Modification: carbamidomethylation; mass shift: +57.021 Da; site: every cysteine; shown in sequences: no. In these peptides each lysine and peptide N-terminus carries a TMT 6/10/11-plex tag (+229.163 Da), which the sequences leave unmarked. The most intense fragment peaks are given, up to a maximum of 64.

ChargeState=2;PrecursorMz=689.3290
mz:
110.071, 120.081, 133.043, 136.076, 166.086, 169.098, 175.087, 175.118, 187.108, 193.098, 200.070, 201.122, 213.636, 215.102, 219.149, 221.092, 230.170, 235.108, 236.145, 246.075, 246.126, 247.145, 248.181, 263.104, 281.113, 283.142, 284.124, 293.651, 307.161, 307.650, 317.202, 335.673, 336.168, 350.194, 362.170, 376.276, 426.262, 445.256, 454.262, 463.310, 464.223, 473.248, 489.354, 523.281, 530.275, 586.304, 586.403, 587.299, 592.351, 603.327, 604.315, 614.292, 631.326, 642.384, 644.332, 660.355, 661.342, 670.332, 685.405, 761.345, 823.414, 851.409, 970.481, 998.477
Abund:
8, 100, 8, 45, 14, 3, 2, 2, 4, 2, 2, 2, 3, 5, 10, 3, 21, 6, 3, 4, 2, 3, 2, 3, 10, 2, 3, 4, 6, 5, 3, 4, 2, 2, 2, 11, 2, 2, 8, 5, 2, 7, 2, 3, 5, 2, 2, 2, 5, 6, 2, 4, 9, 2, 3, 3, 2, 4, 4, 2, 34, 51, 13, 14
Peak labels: 166.086 = y1 +F, 281.113 = y2 +D, 530.275 = b4, 631.326 = b5 +T, 851.409 = b7 +GY, 998.477 = b8 +F, 263.104 = y2-18, 362.170 = y3-18, 670.332 = b6-18, 445.256 = a3, 603.327 = a5, 823.414 = a7, 970.481 = a8, 187.108 = internal-VD-28, 193.098 = internal-GY-28, 215.102 = internal-VD, 219.149 = internal-FV-28, 221.092 = internal-GY, 247.145 = internal-FV, 120.081 = imm(F), 136.076 = imm(Y), 230.170 = intact tag
Candidate sequences: {"GGEGTGYFVDF": "99%"}
Modifications: only the fixed ones
Formula: C61[13C]4H89N12[15N]O20
Calculated mass: 1376.6451 Da
Mass error: -1.2 ppm
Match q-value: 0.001
Neutral mass: 1376.643 Da
Residues the ladder does not order: G1-G4, G6-Y7

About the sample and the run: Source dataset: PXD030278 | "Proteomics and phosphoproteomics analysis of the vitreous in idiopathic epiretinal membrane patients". Sample: Homo sapiens. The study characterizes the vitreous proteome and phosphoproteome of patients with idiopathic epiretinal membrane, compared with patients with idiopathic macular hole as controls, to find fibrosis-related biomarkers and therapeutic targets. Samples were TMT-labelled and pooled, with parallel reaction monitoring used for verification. Sample details: material: vitreous humor. Proteolysis: trypsin. Acquisition: HCD on Orbitrap Exploris 480.